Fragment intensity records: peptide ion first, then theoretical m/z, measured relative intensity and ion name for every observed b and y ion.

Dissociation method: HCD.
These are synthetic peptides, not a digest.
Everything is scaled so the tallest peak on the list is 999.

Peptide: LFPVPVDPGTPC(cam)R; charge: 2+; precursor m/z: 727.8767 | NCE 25
261.160 170 b2
358.213 190 b3
432.202 30 y3
457.281 150 b4
499.740 999 y9²⁺
549.274 30 y10²⁺
597.800 839 y11²⁺
671.335 90 y12²⁺
687.324 330 y6
768.429 20 b7
802.351 70 y7
901.420 20 y8
998.472 939 y9
1097.541 30 y10
1194.594 170 y11

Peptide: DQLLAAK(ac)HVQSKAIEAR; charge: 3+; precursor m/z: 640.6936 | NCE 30
175.119 50 y1
244.093 999 b2
246.156 150 y2
357.177 440 b3
375.199 20 y3
470.261 60 b4
488.283 50 y4
501.291 20 y9²⁺
541.298 40 b5
559.320 70 y5
569.820 180 y10²⁺
612.335 40 b6
654.873 190 y11²⁺
687.415 10 y6
690.391 350 y12²⁺
725.910 939 y13²⁺
773.441 20 b14²⁺
774.447 120 y7
782.441 799 b7
838.994 549 y15²⁺
902.505 140 y8
1001.574 100 y9
1138.633 80 y10

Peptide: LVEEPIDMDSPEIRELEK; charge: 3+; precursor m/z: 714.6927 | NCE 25
147.113 40 y1
213.160 330 b2
276.155 10 y2
342.202 110 b3
389.239 10 y3
471.245 100 b4
550.801 60 y9²⁺
608.314 30 y10²⁺
673.835 50 y11²⁺
674.383 10 y5
731.348 100 y12²⁺
787.890 20 y13²⁺
836.417 859 y14²⁺
900.938 210 y15²⁺
965.459 999 y16²⁺
1013.563 20 y8
1014.993 100 y17²⁺
1100.595 40 y9
1215.622 20 y10
1346.662 20 y11
1461.689 20 y12

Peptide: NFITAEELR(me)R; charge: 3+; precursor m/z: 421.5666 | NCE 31
175.119 120 y1
229.664 80 y3²⁺
262.119 90 b2
294.185 60 y4²⁺
358.706 60 y5²⁺
375.203 30 b3
394.225 200 y6²⁺
444.749 999 y7²⁺
501.291 629 y8²⁺
574.825 100 y9²⁺
587.362 10 y4
787.442 10 y6
888.490 20 y7

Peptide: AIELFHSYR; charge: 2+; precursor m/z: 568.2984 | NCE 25
175.119 114 y1
185.128 542 b2
281.640 29 y4²⁺
314.171 599 b3
338.182 86 y2
411.716 257 y6²⁺
425.214 314 y3
427.255 228 b4
476.238 970 y7²⁺
532.780 257 y8²⁺
562.273 685 y4
574.324 86 b5
709.342 828 y5
711.382 171 b6
798.414 29 b7
822.426 514 y6
951.468 999 y7

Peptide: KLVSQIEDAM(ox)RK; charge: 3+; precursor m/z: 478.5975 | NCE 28
147.113 40 y1
242.186 70 b2
261.147 210 y4²⁺
278.676 20 b5²⁺
303.214 30 y2
318.660 110 y5²⁺
341.255 90 b3
383.182 90 y6²⁺
428.287 30 b4
439.724 90 y7²⁺
450.249 60 y3
503.753 70 y8²⁺
521.286 180 y4
547.269 539 y9²⁺
556.345 390 b5
596.803 999 y10²⁺
636.313 420 y5
644.340 60 b11²⁺
653.345 759 y11²⁺
669.429 160 b6
765.356 370 y6
798.472 20 b7
878.440 110 y7
913.499 50 b8
1006.499 20 y8
1093.531 60 y9

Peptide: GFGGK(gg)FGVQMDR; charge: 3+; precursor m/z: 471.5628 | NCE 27
175.119 200 y1
205.097 350 b2
262.119 50 b3
275.126 50 y4²⁺
290.146 160 y2
319.140 20 b4
324.660 20 y5²⁺
421.186 490 y3
547.774 470 y8²⁺
549.245 999 y4
561.278 110 b5
562.271 20 b10²⁺
576.285 220 y9²⁺
604.796 529 y10²⁺
648.313 200 y5
705.335 759 y6
708.346 60 b6
765.368 130 b7
852.403 769 y7

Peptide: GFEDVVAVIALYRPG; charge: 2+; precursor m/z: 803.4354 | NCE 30
173.092 210 y2
205.097 310 b2
329.193 210 y3
334.140 110 b3
449.167 420 b4
492.257 290 y4
548.235 390 b5
605.341 320 y5
647.304 130 b6
676.378 539 y6
718.341 230 b7
789.462 769 y7
817.409 130 b8
888.530 549 y8
930.493 30 b9
959.567 999 y9
1001.530 40 b10
1058.636 899 y10
1157.704 100 y11
1272.731 160 y12
1401.774 30 y13
1433.779 80 b13

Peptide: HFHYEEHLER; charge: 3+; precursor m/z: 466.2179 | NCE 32
175.119 449 y1
211.600 56 b3²⁺
277.656 404 y4²⁺
285.135 999 b2
293.132 22 b4²⁺
304.162 292 y2
342.177 67 y5²⁺
357.653 157 b5²⁺
406.698 34 y6²⁺
417.246 730 y3
422.194 281 b3
488.230 191 y7²⁺
490.704 146 b7²⁺
547.246 22 b8²⁺
554.305 539 y4
556.760 741 y8²⁺
585.257 56 b4
630.294 258 y9²⁺
683.347 393 y5
714.299 112 b5
812.390 561 y6
843.342 168 b6
975.453 730 y7

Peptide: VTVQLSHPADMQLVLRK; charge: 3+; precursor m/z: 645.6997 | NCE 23
201.123 538 b2
428.250 154 b4
444.278 154 y7²⁺
515.366 77 y4
541.334 77 b5
585.837 230 y10²⁺
628.450 77 y5
654.366 230 y11²⁺
697.882 845 y12²⁺
754.424 692 y13²⁺
818.454 922 y14²⁺
867.988 999 y15²⁺
918.512 307 y16²⁺

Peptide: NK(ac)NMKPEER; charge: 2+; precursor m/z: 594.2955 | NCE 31
175.119 180 y1
285.156 539 b2
304.162 310 y2
399.199 230 b3
452.221 110 y7²⁺
530.257 999 y4
537.274 220 y8²⁺
658.352 270 y5
789.392 250 y6
884.429 40 b7
903.435 649 y7

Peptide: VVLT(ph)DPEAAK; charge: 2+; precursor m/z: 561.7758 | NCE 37
147.113 100 y1
199.144 390 b2
218.150 60 y2
258.145 20 y5²⁺
289.187 160 y3
418.230 70 y4
462.707 10 y8²⁺
515.282 999 y5
630.309 110 y6
811.323 20 y7
924.407 10 y8